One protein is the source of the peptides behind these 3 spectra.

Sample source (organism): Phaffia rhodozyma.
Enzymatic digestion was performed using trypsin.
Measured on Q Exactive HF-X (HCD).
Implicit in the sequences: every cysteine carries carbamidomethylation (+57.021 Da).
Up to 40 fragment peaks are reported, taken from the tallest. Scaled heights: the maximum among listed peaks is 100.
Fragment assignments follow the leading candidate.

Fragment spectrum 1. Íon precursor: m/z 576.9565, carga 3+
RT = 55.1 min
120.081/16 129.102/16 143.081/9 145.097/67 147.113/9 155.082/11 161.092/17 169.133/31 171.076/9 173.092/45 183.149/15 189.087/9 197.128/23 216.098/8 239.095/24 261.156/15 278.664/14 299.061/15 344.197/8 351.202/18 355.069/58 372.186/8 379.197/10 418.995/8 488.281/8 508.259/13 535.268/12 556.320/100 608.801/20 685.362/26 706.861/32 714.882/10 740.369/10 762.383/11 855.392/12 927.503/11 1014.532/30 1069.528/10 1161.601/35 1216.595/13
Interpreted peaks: Imm-F 120.081, y1-H2O 129.102, y1 147.113, a2 161.092, b2-H2O 171.076, b2 189.087, y2 261.156, internal-PVF 344.197, y3-NH3 372.186, y4 488.281, y9++ 535.268, y10++ 608.801, y12++ 706.861, y6 740.369, y13-NH3++ 762.383, y7 855.392, y9 1069.528, y10 1216.595
Leading candidate: TSQPVFTLDHDVQNK - firm

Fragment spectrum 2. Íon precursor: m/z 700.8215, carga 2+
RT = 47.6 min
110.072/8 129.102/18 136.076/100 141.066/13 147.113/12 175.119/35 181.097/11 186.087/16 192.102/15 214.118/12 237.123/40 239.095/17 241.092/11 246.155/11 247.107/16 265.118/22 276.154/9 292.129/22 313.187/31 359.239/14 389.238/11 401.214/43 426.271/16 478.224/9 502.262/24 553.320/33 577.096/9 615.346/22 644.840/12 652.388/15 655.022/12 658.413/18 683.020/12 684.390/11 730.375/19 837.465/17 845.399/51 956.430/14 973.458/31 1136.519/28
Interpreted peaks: Imm-Y 136.076, y1 175.119, a2 237.123, b2-H2O 247.107, b2 265.118, internal-YQ 292.129, y3 401.214, y8-H2O++ 478.224, y4 502.262, y5 615.346, y6 730.375, y7 845.399, y8-NH3 956.430, y8 973.458, y9 1136.519
Leading candidate: YTYQDDITPER - firm

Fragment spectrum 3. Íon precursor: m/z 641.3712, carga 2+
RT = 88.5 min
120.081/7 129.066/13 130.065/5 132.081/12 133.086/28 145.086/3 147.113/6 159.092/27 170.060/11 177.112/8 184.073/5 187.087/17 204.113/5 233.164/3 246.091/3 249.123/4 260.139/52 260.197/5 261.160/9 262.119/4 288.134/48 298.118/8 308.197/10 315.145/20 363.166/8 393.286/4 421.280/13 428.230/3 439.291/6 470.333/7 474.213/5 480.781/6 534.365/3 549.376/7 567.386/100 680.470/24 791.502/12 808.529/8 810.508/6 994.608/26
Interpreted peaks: y1 147.113, Imm-W 159.092, a2 260.139, y2 260.197, b2 288.134, internal-IPP 308.197, internal-WQ 315.145, internal-IPPI 421.280, internal-WQI 428.230, y4 470.333, b3 474.213, y5 567.386, y6 680.470, y7-NH3 791.502, y7 808.529, y8 994.608
Leading candidate: TWWQIPPIIK - firm

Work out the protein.
Homoaconitase, mitochondrial (A0A0F7SF17).

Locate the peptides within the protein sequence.
TSQPVFTLDHDVQNK (82-96), TWWQIPPIIK (176-185), YTYQDDITPER (533-543).

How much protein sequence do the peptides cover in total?
Sequence coverage is 5% (36 of 711 residues).